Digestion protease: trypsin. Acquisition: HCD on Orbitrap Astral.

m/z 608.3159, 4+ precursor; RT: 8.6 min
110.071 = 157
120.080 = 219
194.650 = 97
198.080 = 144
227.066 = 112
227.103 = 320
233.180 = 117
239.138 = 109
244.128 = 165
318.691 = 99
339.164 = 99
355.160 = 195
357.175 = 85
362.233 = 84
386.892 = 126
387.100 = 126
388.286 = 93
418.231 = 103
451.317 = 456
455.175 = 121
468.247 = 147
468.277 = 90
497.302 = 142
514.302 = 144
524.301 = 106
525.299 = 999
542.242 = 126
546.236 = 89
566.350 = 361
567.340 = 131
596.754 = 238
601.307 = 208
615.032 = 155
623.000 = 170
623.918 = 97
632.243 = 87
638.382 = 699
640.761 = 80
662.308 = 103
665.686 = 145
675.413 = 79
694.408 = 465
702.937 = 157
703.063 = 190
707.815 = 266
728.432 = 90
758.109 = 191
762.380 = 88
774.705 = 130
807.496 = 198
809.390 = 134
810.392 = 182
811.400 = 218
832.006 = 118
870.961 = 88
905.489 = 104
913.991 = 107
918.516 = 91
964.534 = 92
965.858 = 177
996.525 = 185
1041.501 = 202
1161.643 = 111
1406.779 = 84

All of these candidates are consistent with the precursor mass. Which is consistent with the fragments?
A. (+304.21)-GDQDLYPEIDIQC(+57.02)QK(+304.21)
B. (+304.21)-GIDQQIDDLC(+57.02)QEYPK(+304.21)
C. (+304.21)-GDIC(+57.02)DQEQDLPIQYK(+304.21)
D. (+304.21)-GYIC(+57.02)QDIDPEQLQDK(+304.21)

Answer: D

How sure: firm, 99%
Matched peaks: y1 at 451.32, y2 at 566.35, y3 at 694.41, y4 at 807.50, y5²⁺ at 468.28, y7 at 1161.64, b1 at 362.23, b2 at 525.30, b3 at 638.38, b6 at 1041.50, y5-NH3 at 918.52, a2 at 497.30, int. PEQ at 355.16, int. QDI at 357.18, int. PEQL at 468.25